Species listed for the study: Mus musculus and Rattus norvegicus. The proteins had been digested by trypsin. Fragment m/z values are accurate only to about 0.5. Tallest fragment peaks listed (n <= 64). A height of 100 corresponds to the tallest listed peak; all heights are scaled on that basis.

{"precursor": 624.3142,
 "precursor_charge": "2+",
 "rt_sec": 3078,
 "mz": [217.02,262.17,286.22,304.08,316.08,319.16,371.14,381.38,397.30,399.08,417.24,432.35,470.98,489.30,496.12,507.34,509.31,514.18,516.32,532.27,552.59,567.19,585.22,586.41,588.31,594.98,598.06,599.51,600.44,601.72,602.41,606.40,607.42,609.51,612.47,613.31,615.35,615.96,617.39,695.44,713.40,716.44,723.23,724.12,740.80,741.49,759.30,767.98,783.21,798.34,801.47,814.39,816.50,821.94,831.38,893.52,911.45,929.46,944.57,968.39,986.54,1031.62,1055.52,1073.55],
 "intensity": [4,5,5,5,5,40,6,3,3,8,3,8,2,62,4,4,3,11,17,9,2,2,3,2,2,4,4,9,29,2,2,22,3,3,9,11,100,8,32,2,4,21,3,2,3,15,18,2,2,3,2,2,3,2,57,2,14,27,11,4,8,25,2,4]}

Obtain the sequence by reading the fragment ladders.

The precursor, m/z 624.3142 with charge state 2+, has neutral mass 1246.614 Da.

y ladder from the C-terminus, baseline water + proton = 19.018:
y2 262.17: +243.15 = a gap (could be D + K/Q, or E + N, or G + W, or R + S, in either order)
y3 319.16: +56.99 = G
y4 432.35: +113.19 = L/I
y5 489.30: +56.95 = G
y6 617.39: +128.09 = K/Q
y7 716.44: +99.05 = V
y8 831.38: +114.94 = D
y9 944.57: +113.19 = L/I
y10 1031.62: +87.05 = S
MH+ exceeds the last y ion by 216.00, corresponding to a gap (could be D + T, or E + S, in either order)

b series (read from the N-terminus; start 1.007, a proton):
b 304.08: +303.07 = a gap (could be F + R, or M(+15.99) + R, in either order)
b 417.24: +113.16 = L/I
b 532.27: +115.03 = D
b 759.30: +227.03 = a gap (could be A + R, or K/Q + V, or L/I + N, in either order)
b 816.50: +57.20 = G
b 929.46: +112.96 = L/I
b 986.54: +57.08 = G
b 1073.55: +87.01 = S
From the final b ion to the full peptide (MH+, water subtracted): 156.06 = R

These singly charged ions give only part of the sequence: [216.00]SLDV(K/Q)GLGSR. Any L could be I.

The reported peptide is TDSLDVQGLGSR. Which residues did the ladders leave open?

TD weighs 216.075, for the gap of 216.00.
Calculated mass 1246.615 Da; observed 1246.614 Da.

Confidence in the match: 0.99
Labelled peaks:
m/z 262.17: y(2)
m/z 286.22: b(3)-H2O
m/z 304.08: b(3)
m/z 319.16: y(3)
m/z 417.24: b(4)
m/z 432.35: y(4)
m/z 489.30: y(5)
m/z 514.18: b(5)-H2O
m/z 516.32: y(10)^2
m/z 532.27: b(5)
m/z 600.44: y(6)-NH3
m/z 613.31: b(6)-H2O
m/z 615.35: parent-H2O^2
m/z 617.39: y(6)
m/z 716.44: y(7)
m/z 741.49: b(7)-H2O
m/z 759.30: b(7)
m/z 798.34: b(8)-H2O
m/z 814.39: y(8)-NH3
m/z 816.50: b(8)
m/z 831.38: y(8)
m/z 911.45: b(9)-H2O
m/z 929.46: b(9)
m/z 944.57: y(9)
m/z 986.54: b(10)
m/z 1031.62: y(10)
m/z 1055.52: b(11)-H2O
m/z 1073.55: b(11)